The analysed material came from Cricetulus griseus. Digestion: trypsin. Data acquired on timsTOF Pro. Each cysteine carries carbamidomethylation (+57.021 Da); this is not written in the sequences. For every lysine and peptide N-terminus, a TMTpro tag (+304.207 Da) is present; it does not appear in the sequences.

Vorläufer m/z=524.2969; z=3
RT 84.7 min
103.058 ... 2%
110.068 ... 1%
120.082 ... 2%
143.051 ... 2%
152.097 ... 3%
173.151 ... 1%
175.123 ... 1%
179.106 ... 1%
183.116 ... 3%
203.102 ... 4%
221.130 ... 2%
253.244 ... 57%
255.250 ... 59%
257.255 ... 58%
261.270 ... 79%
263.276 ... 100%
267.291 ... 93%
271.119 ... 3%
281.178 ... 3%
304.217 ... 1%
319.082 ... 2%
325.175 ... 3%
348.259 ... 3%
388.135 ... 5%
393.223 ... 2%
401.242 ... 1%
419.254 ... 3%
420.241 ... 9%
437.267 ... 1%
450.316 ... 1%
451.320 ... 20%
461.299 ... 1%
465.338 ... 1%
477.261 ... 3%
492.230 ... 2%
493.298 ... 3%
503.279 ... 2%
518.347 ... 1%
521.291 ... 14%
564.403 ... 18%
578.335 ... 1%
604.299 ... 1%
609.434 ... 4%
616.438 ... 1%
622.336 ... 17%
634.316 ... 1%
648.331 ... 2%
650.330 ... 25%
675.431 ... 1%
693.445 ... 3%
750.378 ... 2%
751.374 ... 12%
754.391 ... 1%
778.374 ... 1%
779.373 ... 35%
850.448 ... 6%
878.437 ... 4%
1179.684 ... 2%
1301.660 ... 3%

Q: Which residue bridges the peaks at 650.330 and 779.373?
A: A difference of 129.043 is observed; it matches glutamate (E), residue mass 129.043.

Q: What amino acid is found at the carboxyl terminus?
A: Lysine (K).

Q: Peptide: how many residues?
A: It has 8 residues.

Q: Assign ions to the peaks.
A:
- 451.320: y1
- 564.403: y2
- 693.445: y3
- 420.241: b1
- 521.291: b2
- 650.330: b3
- 779.373: b4
- 878.437: b5
- 675.431: y3-H2O
- 503.279: b2-H2O
- 493.298: a2
- 622.336: a3
- 751.374: a4
- 850.448: a5

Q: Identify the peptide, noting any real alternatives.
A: DTEEVELK
Conf.: 99%

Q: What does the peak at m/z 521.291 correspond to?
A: Identity of m/z 521.291: b2 - the first 2 residues (DT), charge 1+.